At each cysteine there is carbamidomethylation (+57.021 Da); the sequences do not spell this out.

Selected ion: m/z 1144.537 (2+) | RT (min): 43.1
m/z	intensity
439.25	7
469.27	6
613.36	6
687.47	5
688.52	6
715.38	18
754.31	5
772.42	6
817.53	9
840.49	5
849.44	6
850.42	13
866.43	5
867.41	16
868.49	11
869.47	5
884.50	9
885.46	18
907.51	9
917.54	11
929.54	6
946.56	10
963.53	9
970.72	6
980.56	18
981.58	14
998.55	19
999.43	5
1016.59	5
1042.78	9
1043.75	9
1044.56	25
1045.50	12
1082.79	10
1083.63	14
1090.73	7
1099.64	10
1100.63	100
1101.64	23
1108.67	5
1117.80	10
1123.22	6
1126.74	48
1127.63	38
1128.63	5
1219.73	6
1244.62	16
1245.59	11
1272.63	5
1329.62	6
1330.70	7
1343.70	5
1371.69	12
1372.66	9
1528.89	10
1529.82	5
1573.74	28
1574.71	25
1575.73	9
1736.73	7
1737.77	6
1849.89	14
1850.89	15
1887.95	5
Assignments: y3 (439.25), b5 (613.36), y5 (715.38), b7-NH3 (754.31), b8-H2O (840.49), y7 (917.54), b9 (929.54), y8-H2O (998.55), y8 (1016.59), b10 (1044.56), b10 iso1 (1045.50), y10 (1244.62), y10 iso1 (1245.59), b12 (1272.63), a13 (1343.70), b13 (1371.69), b13 iso1 (1372.66), b15 (1573.74), y14 (1574.71), y14 iso1 (1575.73), b16 (1736.73), b16 iso1 (1737.77), b17 (1849.89), b17 iso1 (1850.89), y17 (1887.95)
Likeliest peptide: REDVITGSADNNVSDYIYEK
Estimated probability: 99%
Chemical formula: C97H150N26O38 | Calculated monoisotopic mass: 2287.0604 Da | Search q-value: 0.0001 | Source protein: phenylalanine--tRNA ligase (CHLRE_02g079600v5, A0A2K3E0H7) | Order taken from the database: R1-D3, V4-I5, G7-A9, S14-D15, Y18-K20

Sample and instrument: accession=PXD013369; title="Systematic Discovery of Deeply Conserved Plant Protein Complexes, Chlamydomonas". The sample is from Chlamydomonas reinhardtii. Native lysis (liquid N2 grinding, freeze-thaw, NP40 buffer, sonication) or CelLytic PN nuclear extraction; SEC (BioSep-SEC-s4000) or mixed-bed ion exchange (PolyWAX-PolyWAX-PolyCAT); trypsin digestion (SP3 or in solution); C18 desalting; 75 min topspeed CID LC-MS/MS on Orbitrap Fusion or Fusion Lumos. Conditions of this sample: run type: fraction series; material: whole cells; fraction: 50. Enzyme: trypsin. The fragmentation method was CID. Fragment m/z values are accurate only to about 0.5.